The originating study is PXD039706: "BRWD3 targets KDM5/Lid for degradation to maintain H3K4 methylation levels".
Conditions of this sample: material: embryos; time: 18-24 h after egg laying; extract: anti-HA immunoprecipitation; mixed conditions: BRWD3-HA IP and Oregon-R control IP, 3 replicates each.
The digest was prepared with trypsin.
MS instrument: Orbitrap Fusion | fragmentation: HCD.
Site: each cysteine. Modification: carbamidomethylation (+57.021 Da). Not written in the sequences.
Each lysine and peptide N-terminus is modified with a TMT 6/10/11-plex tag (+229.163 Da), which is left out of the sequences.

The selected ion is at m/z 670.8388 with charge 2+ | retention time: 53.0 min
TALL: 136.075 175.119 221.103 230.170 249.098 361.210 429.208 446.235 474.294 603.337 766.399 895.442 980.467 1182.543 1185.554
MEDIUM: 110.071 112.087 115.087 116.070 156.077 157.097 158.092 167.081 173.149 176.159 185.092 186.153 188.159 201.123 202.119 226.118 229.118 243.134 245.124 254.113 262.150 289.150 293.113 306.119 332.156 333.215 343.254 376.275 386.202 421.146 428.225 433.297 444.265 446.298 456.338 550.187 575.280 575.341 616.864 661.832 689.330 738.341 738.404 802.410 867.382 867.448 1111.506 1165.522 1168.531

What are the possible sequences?
MLEYEPSSR
Match confidence: 99%

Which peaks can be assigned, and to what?
112.087: R-NH3 immonium
136.075: Y immonium
157.097: internal PS-CO
158.092: y1-NH3
167.081: internal PS-H2O
175.119: y1
185.092: internal PS
230.170: whole tag
243.134: internal LE
245.124: y2-NH3
262.150: y2
293.113: internal EY
332.156: y3-NH3
333.215: a1
361.210: b1
428.225: y4-H2O
429.208: y4-NH3
446.235: y4
446.298: a2
474.294: b2
575.280: y5
575.341: a3
603.337: b3
661.832: prec-H2O++
738.341: y6
738.404: a4
766.399: b4
867.382: y7
867.448: a5
895.442: b5
980.467: y8

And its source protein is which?
Serine/threonine-protein kinase Doa (Doa, P49762), residues 779 to 787; it is shared, with other genes numbering 1.